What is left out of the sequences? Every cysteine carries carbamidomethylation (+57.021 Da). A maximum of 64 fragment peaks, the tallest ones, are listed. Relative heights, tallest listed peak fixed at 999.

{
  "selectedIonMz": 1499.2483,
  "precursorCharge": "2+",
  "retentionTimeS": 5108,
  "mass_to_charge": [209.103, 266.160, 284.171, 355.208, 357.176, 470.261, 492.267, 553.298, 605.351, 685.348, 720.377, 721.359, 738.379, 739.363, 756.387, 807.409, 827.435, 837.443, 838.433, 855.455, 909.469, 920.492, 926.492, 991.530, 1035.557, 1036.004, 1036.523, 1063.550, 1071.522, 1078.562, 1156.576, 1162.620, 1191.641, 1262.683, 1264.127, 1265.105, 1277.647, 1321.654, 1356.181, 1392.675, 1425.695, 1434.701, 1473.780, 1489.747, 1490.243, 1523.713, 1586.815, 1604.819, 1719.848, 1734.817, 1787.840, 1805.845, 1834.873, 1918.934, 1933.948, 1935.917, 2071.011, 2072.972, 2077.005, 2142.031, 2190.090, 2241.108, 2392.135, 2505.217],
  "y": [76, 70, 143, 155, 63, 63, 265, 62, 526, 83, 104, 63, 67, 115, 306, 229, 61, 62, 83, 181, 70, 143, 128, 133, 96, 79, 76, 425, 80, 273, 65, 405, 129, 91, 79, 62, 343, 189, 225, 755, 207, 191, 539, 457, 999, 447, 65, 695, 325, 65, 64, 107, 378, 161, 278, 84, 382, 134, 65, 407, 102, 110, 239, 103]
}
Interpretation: VADALTNAVAHVDDMPNALSALSDLHAHK isolated at M+1
P(correct): 90%
Not ruled out: none close
PTMs: none | Calculated monoisotopic mass: 2995.4822 Da | Measured neutral mass: 2996.482 Da (M+1 peak) | Order not shown by the fragments: V1-D3, T6-N7, P16-N17
Fragment annotation:
209.10 → internal AH
266.16 → y(2)-18
284.17 → y(2)
355.21 → y(3)
357.18 → b(4)
470.26 → b(5)
492.27 → y(4)
553.30 → b(6)-18
605.35 → y(5)
685.35 → b(7)
720.38 → y(6)
738.38 → b(8)-18
739.36 → b(8)-17
756.39 → b(8)
807.41 → y(7)
837.44 → b(9)-18
838.43 → b(9)-17
855.46 → b(9)
909.47 → b(10)-17
920.49 → y(8)
926.49 → b(10)
991.53 → y(9)
1035.56 → a(11)
1036.00 → y(19)^2
1063.55 → b(11)
1071.52 → y(20)^2
1078.56 → y(10)
1156.58 → y(22)^2
1162.62 → b(12)
1191.64 → y(11)
1262.68 → y(12)
1264.13 → y(24)^2
1277.65 → b(13)
1321.65 → b(26)^2
1356.18 → y(26)^2
1392.68 → b(14)
1425.70 → b(28)^2
1473.78 → y(14)
1489.75 → p-18^2
1490.24 → p-17^2
1523.71 → b(15)
1586.82 → y(15)-18
1604.82 → y(15)
1719.85 → y(16)
1734.82 → b(17)
1787.84 → b(18)-18
1805.85 → b(18)
1834.87 → y(17)
1918.93 → b(19)
1933.95 → y(18)
2071.01 → y(19)
2077.01 → b(21)
2142.03 → y(20)
2190.09 → b(22)
2241.11 → y(21)
2392.14 → b(24)
2505.22 → b(25)

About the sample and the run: organism=Homo sapiens. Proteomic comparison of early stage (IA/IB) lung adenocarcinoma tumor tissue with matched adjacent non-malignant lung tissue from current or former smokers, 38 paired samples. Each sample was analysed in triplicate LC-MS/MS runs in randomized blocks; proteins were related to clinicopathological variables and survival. The sample: material: lung tissue; clinical group: adjacent non-malignant lung tissue; method: nanoLC-MS/MS, Q Exactive Plus, data-dependent, label-free. The peptides result from digestion with trypsin. Tandem mass spectra were obtained by HCD.